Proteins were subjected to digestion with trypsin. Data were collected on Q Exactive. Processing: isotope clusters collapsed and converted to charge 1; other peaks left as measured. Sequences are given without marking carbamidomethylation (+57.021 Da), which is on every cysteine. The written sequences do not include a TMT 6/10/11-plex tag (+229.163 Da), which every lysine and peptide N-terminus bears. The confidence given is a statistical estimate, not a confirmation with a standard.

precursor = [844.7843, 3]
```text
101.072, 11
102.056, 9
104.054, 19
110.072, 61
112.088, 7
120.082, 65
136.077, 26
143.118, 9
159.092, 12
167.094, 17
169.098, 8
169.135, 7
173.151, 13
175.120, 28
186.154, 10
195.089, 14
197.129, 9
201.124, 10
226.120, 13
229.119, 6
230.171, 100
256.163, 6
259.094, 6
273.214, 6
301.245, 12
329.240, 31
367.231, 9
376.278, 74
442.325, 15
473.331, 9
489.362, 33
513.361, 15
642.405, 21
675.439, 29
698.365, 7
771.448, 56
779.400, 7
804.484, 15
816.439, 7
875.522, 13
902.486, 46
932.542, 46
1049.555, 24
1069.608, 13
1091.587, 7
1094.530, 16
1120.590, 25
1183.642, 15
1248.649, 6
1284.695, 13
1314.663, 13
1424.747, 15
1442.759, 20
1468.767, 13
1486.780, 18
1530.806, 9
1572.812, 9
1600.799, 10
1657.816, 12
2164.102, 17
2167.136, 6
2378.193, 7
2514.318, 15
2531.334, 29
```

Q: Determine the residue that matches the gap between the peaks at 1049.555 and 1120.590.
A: The gap is 71.035, which matches alanine (A), residue mass 71.037.

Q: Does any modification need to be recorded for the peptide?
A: No reportable modification.

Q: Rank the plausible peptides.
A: VIAEEMFAQTGGHGAEWLK [0.99]

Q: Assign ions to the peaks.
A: 101.07 is immonium Q, 102.06 is immonium E, 104.05 is immonium M, 110.07 is immonium H, 120.08 is immonium F, 159.09 is immonium W, 167.09 is internal GH-CO, 195.09 is internal GH, 230.17 is intact tag, 259.09 is internal EE, 301.25 is a1, 329.24 is b1, 376.28 is y1, 442.33 is b2, 489.36 is y2, 513.36 is b3, 642.41 is b4, 675.44 is y3, 698.37 is y11-NH3++, 771.45 is b5, 804.48 is y4, 875.52 is y5, 902.49 is b6, 932.54 is y6, 1049.56 is b7, 1069.61 is y7, 1120.59 is b8, 1183.64 is y9, 1248.65 is b9, 1284.70 is y10, 1572.81 is a13, 1600.80 is b13, 1657.82 is b14

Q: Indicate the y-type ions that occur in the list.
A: y1, y2, y3, y4, y5, y6, y7, y9 and y10.

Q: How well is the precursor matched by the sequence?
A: Calculated m/z 844.7822 implies an error of +2.5 ppm.